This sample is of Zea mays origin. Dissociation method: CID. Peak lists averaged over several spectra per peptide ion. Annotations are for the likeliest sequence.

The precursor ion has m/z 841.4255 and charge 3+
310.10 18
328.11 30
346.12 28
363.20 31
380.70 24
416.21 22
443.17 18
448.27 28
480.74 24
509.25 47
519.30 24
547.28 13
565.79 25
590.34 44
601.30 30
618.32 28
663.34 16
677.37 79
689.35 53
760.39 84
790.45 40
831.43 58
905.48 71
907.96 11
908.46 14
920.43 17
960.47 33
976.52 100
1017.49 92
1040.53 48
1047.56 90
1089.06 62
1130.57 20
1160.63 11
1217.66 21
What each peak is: b(3)-H2O at 328.11, b(3) at 346.12, internal PPPA at 363.20, b(4) at 443.17, y(4) at 448.27, y(5) at 519.30, internal PPPAPS at 547.28, y(6) at 590.34, y(7) at 677.37, y(8) at 790.45, y(9) at 905.48, y(20)++ at 907.96, y(20)++ isotope at 908.46, y(10) at 976.52, y(23)++ at 1040.53, y(11) at 1047.56, y(24)++ at 1089.06, y(12) at 1160.63, y(13) at 1217.66
Shortlist:
* (+42.01)-SSEPPPAPSAAAAEGLAADLSAATLSK, probability 99%
PTMs: acetylation on the N-terminus
Bond coverage: 13 of 26
Order not fixed by the main ion series: S1-E3, P5-A7, P8-E14, T24-K27